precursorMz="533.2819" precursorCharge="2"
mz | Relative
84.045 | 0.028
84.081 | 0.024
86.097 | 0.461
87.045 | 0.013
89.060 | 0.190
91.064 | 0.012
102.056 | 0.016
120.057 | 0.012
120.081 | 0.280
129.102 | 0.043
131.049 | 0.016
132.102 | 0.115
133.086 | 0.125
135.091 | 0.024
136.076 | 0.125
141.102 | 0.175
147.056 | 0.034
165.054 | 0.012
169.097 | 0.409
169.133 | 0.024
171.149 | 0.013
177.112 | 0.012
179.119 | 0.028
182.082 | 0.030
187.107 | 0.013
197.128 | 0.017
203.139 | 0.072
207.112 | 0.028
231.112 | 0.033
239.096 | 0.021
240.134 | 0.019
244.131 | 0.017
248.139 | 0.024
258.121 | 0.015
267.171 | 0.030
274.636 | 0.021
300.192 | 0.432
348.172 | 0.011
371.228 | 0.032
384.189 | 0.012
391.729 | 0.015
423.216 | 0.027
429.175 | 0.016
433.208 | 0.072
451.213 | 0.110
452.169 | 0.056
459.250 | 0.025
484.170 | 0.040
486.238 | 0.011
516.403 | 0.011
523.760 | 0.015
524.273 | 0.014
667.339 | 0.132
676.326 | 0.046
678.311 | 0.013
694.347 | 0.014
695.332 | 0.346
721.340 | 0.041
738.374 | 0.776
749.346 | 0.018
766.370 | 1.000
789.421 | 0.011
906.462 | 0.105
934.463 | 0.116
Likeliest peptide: RYMPFAPAI
Match confidence: 99%
Mods: none
Monoisotopic mass: 1064.5477 Da
Mass error: +1.4 ppm
Share of listed intensity explained: 80%
Neutral mass: 1064.549 Da
Order taken from the database: R1-M3
Ion assignments:
132.10 → y1
203.14 → y2
300.19 → y3
371.23 → y4
451.21 → b3
274.64 → b4²⁺
695.33 → b5
348.17 → b5²⁺
766.37 → b6
934.46 → b8
678.31 → b5-NH3
749.35 → b6-NH3
423.22 → a3
667.34 → a5
738.37 → a6
906.46 → a8
524.27 → prec-H2O²⁺
141.10 → AP-CO internal
169.10 → AP internal
240.13 → APA internal
86.10 → imm L/I
120.08 → imm F
136.08 → imm Y

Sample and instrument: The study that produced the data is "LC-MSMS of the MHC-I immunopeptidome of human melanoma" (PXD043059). The sample comes from Homo sapiens. Experimental condition: extract: MHC class I immunoprecipitated peptides. Digestion protocol: none (no protease). These spectra were measured on orbitrap.